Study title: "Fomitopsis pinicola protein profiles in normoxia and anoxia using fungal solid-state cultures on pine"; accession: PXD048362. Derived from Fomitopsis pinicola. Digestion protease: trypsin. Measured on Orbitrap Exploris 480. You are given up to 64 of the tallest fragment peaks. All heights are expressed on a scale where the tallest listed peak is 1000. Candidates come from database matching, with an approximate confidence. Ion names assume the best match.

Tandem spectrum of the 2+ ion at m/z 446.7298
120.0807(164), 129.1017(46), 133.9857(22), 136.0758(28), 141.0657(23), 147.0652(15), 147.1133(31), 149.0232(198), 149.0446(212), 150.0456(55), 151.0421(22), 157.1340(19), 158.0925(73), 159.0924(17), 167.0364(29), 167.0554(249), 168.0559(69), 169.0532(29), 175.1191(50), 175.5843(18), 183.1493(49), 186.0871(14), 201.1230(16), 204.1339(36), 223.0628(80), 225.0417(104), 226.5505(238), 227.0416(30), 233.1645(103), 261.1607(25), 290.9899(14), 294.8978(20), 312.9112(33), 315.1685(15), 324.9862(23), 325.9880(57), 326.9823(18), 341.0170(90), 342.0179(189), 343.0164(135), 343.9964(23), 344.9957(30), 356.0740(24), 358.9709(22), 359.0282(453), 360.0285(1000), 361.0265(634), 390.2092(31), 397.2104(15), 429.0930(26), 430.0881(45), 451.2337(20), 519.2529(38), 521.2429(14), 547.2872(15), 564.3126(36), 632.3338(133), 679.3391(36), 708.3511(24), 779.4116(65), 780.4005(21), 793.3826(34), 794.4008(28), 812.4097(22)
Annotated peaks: y1 +R 175.1191 | y3 +FE 451.2337 | y4 +L 564.3126 | y5 +D 679.3391 | y6 +N 793.3826 | y1-NH3 158.0925 | y4-NH3 547.2872 | Imm-F 120.0807
Candidates, best first:
#1 VNDLFER	about even
#2 VNDIFER	about even
These differ only by I and L, which have the same mass.
Precursor neutral mass: 891.445 Da